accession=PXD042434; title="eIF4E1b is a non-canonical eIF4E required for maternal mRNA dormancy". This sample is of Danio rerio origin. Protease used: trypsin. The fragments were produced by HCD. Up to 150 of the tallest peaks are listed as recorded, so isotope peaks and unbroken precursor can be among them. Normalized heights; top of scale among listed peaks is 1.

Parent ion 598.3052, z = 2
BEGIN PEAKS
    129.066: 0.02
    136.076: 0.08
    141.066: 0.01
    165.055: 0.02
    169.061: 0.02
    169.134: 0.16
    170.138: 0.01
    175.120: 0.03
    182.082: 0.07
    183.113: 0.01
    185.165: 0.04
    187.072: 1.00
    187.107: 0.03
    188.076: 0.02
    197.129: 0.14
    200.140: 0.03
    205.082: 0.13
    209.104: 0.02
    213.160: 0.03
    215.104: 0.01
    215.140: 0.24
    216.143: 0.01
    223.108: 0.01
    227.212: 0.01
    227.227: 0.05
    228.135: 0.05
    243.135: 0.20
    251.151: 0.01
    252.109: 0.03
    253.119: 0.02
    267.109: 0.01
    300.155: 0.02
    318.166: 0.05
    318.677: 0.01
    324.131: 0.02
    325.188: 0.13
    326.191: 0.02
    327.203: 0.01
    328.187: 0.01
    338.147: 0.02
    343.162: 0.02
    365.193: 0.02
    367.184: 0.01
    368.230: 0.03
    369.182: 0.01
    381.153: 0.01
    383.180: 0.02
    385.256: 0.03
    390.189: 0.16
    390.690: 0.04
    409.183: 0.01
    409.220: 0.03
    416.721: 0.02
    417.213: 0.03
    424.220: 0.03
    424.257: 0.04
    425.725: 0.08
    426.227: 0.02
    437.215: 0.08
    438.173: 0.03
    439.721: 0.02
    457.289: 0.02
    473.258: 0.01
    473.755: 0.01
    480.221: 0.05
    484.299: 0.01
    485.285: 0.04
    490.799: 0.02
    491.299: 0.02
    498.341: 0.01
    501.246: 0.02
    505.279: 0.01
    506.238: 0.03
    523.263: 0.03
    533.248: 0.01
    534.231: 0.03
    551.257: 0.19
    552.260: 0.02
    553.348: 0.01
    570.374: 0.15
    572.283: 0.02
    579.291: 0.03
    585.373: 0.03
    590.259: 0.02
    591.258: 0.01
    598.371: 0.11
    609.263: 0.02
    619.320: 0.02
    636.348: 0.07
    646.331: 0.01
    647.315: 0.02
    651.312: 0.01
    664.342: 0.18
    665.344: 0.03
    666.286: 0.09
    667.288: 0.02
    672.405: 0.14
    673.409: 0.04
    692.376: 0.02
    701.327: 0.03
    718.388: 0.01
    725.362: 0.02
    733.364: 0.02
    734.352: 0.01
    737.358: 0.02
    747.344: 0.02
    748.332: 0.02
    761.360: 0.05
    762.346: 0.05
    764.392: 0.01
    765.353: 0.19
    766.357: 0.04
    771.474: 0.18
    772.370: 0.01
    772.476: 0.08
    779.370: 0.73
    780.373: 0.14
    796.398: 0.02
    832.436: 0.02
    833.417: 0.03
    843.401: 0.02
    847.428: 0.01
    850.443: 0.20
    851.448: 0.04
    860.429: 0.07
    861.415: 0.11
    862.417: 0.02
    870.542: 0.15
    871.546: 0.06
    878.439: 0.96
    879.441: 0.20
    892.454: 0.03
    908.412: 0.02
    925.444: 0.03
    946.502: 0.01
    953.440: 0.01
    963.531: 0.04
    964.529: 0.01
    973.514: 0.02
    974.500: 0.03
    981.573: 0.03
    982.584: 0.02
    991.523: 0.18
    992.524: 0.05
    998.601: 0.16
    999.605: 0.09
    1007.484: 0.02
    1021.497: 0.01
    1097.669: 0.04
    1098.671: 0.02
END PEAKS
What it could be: unassigned
Neutral mass: 1194.596 Da